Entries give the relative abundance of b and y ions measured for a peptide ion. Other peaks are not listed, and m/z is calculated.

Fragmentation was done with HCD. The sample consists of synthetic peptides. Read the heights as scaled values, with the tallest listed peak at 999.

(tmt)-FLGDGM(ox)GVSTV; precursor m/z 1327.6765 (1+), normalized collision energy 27
377.239	100	b(1)
490.323	230	b(2)
547.344	70	b(3)
662.371	999	b(4)
719.393	60	b(5)
838.361	30	y(9)
866.428	130	b(6)
923.449	70	b(7)
951.445	80	y(10)
1022.518	350	b(8)
1109.550	110	b(9)
1210.598	130	b(10)

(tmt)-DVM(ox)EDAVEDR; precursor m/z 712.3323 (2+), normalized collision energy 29
175.119	679	y(1)
290.146	519	y(2)
345.197	230	b(1)
419.188	20	y(3)
444.266	110	b(2)
518.257	20	y(4)
589.294	999	y(5)
591.301	40	b(3)
704.321	160	y(6)
720.344	80	b(4)
833.364	60	y(7)
835.370	659	b(5)
906.408	100	b(6)
980.399	50	y(8)
1005.476	140	b(7)
1079.467	100	y(9)
1134.519	310	b(8)
1249.546	390	b(9)

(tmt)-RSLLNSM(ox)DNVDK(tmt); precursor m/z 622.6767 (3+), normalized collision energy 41
193.639	50	b(1) 2+
237.155	100	b(2) 2+
293.697	80	b(3) 2+
350.239	100	b(4) 2+
376.276	999	y(1)
386.271	70	b(1)
407.261	300	b(5) 2+
450.777	250	b(6) 2+
473.303	50	b(2)
491.303	819	y(2)
524.295	30	b(7) 2+
581.808	90	b(8) 2+
586.387	50	b(3)
590.371	230	y(3)
638.829	40	b(9) 2+
699.471	50	b(4)
704.414	170	y(4)
813.514	80	b(5)
819.441	100	y(5)
900.546	30	b(6)